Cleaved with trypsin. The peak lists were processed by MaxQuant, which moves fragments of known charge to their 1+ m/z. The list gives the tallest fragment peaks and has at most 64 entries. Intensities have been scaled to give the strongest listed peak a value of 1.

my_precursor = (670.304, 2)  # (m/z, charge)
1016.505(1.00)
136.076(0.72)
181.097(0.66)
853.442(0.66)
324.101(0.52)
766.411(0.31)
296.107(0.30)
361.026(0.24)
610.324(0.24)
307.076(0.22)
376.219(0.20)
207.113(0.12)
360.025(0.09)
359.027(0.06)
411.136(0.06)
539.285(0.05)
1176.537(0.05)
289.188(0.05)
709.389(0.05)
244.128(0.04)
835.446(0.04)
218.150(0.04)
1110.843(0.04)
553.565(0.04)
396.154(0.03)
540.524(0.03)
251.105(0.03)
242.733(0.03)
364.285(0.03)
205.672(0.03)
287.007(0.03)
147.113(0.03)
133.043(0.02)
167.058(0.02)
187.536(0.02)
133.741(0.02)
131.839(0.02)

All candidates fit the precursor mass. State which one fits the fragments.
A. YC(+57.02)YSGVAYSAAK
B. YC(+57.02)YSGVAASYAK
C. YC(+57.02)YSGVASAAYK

Answer: A
Matched ions (b and y): 12 for A, 10 for B and 9 for C.

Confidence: high, 99%
What each peak is: 147.113 y1, 218.150 y2, 289.188 y3, 376.219 y4, 539.285 y5, 610.324 y6, 709.389 y7, 766.411 y8, 853.442 y9, 1016.505 y10, 1176.537 y11, 324.101 b2, 296.107 a2, 244.128 internal-SGV, 251.105 internal-YS, 411.136 internal-C(+57.02)YS, 133.043 imm(C(cam)), 136.076 imm(Y)